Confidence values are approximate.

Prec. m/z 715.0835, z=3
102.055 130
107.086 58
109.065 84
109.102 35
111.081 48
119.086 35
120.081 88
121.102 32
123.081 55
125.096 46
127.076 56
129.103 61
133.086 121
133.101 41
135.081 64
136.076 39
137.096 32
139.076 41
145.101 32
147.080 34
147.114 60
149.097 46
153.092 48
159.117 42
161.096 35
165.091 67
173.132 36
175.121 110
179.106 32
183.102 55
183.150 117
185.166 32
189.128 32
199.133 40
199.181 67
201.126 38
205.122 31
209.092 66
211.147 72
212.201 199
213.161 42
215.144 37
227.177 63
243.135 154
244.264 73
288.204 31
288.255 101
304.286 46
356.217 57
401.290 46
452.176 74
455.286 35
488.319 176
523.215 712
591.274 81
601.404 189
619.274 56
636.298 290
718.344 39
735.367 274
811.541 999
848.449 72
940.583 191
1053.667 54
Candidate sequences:
- [-17.0265]-QPENALVLELLEPLLSIIR, probability 99%
Modified residues: cyclisation to pyroglutamate on the N-terminus
Calculated mass: 2142.2300 Da
Explained intensity: 63%
Cleavages seen: 14 of 18
Protein match: Myb-binding protein 1A (MYBBP1A, Q9BQG0)
Residues: 839-857
Neutral mass: 2142.229 Da
Order not shown by the fragments: Q1-P2, E3-N4, E9-L10, P13-L14
Peaks accounted for: 102.055 is immonium E, 175.121 is y(1)+, 185.166 is int. LV-CO, 199.181 is int. LL-CO, 209.092 is b(2)+, 213.161 is int. LV, 227.177 is int. LL, 243.135 is int. LE, 288.204 is y(2)+, 356.217 is int. LEL, 401.290 is y(3)+, 452.176 is b(4)+, 455.286 is int. LVLE, 488.319 is y(4)+, 523.215 is b(5)+, 601.404 is y(5)+, 619.274 is b(6)-NH3+, 636.298 is b(6)+, 718.344 is b(7)-NH3+, 735.367 is b(7)+, 811.541 is y(7)+, 848.449 is b(8)+, 940.583 is y(8)+, 1053.667 is y(9)+

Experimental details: The analysed material came from Homo sapiens. Conditions of this sample: strain: HCT116 RAD21-mAID-mClover OsTIR1; material: chromatin-bound protein immunoprecipitate. Digestion enzyme: trypsin. Instrument used: Q Exactive. Fragments with a clear isotope pattern were recalculated as singly charged ions.